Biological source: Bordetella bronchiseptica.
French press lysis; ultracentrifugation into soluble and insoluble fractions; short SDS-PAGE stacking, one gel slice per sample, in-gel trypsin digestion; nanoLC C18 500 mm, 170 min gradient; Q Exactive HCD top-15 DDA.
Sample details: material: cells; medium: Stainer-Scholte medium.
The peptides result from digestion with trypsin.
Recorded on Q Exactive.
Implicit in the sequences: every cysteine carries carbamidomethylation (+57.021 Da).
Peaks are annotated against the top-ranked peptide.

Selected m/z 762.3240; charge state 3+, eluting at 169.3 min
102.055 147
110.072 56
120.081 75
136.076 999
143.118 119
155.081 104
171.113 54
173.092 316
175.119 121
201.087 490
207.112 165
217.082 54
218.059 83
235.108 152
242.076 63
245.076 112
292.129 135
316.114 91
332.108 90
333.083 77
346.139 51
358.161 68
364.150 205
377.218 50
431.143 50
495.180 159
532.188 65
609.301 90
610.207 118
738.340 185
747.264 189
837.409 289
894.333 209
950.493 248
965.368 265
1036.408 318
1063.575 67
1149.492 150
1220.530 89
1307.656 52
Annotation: y1 = 175.119, y3 = 495.180, y4 = 610.207, y5 = 747.264, y6 = 894.333, y7 = 965.368, y8 = 1036.408, y9 = 1149.492, y10 = 1220.530, b2 = 201.087, b3 = 364.150, b3-18 = 346.139, a2 = 173.092, internal GI-28 = 143.118, internal GI = 171.113, internal YA-28 = 207.112, internal TD = 217.082, internal YA = 235.108, internal DE = 245.076, internal YAG = 292.129, internal DEA = 316.114, internal TDD = 332.108, internal DDEA = 431.143, Imm-E = 102.055, Imm-H = 110.072, Imm-F = 120.081, Imm-Y = 136.076
First choice: AEYAGITDDEALAAFHDCCR, probability 99%
PTMs: only the fixed ones; Protein's organism: Bordetella bronchiseptica; Neutral mass: 2283.950 Da
Another precursor seems to contribute: GCDELLVESEFAR [z=2] - b2 = 218.059, b3 = 333.083, y5 = 609.301, y6 = 738.340, y7 = 837.409, y8 = 950.493, y9 = 1063.575